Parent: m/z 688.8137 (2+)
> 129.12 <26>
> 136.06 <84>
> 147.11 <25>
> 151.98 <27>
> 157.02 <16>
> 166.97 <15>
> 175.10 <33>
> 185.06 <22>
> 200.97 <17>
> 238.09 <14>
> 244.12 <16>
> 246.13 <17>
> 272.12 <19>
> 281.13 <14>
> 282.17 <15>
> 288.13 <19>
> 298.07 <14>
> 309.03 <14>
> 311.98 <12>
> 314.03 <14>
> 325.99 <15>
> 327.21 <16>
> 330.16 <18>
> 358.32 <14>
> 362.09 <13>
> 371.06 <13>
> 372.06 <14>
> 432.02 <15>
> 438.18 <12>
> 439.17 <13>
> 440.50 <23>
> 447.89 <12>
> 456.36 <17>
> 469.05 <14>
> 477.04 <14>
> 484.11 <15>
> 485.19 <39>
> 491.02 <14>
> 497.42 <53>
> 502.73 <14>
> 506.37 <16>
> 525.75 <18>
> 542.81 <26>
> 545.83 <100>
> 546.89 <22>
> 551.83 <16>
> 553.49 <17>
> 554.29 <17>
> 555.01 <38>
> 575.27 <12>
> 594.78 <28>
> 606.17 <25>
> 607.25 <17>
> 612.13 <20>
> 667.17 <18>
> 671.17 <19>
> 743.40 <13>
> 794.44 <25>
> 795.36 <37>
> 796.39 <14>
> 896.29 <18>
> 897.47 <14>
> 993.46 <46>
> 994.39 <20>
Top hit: TSPPGGDLS(ph)PAAAR (very strong, 99%)
Modified residues: phosphorylation on S9; Molecular formula: C54H90N17O23P; Calculated monoisotopic mass: 1375.6133 Da; Mass error: -0.3 ppm; Share of listed intensity explained: 29%; Species: Mus musculus
Fragment ions:
y1-H2O: 157.02
y1: 175.10
y2: 246.13
y5: 485.19
y11-H3PO4^2 or b6: 497.42
y12-H3PO4^2: 545.83
y12^2: 594.78
b7: 612.13
b9-H3PO4: 794.44
y10-H3PO4: 896.29
y11-H3PO4: 993.46

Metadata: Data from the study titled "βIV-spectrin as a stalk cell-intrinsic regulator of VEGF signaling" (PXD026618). The analysed material came from Mus musculus. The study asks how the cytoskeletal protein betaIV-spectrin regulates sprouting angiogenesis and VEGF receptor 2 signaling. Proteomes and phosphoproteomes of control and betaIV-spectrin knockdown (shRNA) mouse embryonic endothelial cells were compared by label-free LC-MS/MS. Recorded for this sample: material: endothelial cells; extract: phosphopeptide enrichment, TiO2. The spectra were recorded on Orbitrap Fusion Lumos. Expect fragment mass errors of up to 0.5 m/z.